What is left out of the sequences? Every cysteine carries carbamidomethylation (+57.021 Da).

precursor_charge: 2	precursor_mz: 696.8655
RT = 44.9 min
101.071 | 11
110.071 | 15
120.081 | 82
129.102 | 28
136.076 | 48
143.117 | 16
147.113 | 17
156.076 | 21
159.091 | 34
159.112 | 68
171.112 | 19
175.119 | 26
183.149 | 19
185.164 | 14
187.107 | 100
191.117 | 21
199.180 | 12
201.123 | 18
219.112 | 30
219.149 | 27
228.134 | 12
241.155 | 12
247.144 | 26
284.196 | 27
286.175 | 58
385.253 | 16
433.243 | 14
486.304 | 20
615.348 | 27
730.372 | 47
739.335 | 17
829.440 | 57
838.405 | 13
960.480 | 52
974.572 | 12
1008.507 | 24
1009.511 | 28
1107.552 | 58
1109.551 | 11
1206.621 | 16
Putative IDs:
* SVVFMVDETPIR	confident, 99%
Formula: C62H101N15O19S
Calculated mass: 1391.7119 Da
Error: +3.3 ppm
Precursor neutral mass: 1391.716 Da
What each peak is:
y1: 175.119
y3: 385.253
y4: 486.304
y5: 615.348
y6: 730.372
y7: 829.440
y8: 960.480
y9: 1107.552
y10: 1206.621
b2: 187.107
b3: 286.175
b4: 433.243
a2: 159.112
internal VF-28: 219.149
internal VF: 247.144
imm. F: 120.081
Likely interfering peptide: GLIVGLVSNAEYR (2+), giving b2 171.112, b3 284.196, y6 739.335, y7 838.405, y9 1008.507

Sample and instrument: The sample was taken from Arabidopsis thaliana. Sample conditions: material: anthers; time: flower stage 12-15; genotype: QQS overexpression (35S:QQS-Flag); extract: anti-FLAG immunoprecipitation. Cleaved with trypsin. Instrument and fragmentation method: LTQ, HCD.